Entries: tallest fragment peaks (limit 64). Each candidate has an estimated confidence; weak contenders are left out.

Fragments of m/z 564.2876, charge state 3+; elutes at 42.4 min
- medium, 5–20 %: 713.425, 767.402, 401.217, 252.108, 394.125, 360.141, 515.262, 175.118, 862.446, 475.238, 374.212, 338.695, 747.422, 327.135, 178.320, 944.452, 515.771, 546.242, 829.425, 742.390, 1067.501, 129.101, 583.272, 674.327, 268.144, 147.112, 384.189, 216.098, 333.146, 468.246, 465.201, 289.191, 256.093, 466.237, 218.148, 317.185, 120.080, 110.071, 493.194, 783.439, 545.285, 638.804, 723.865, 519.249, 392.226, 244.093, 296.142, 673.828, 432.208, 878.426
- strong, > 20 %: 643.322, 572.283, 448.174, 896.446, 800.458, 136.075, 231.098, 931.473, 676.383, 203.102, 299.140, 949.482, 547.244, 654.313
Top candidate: HNPTILADSVAGNPER 99%
Elemental formula: C71H115N23O25
Precursor error: -1.5 ppm
Intensity explained: 41%
Cleavages seen: 10 of 15
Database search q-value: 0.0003
Precursor neutral mass: 1689.841 Da
Stretches of unproven order: H1-N2, P3-L6, P14-E15
Labelled peaks:
y1	175.118
y3	401.217
y4	515.262
y5	572.283
y6	643.322
y7	742.390
y8	829.425
y9	944.452
b2	252.108
b6	676.383
b6^2+	338.695
b7	747.422
b7^2+	374.212
b8	862.446
b9	949.482
y3-NH3	384.189
b5-H2O	545.285
b9-H2O	931.473
b9-H2O^2+	466.237
b10-H2O^2+	515.771
H immonium	110.071

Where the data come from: The study's record names Yarrowia lipolytica and Rhodotorula toruloides. Enzyme used for proteolysis: trypsin. Fragmentation was carried out by HCD.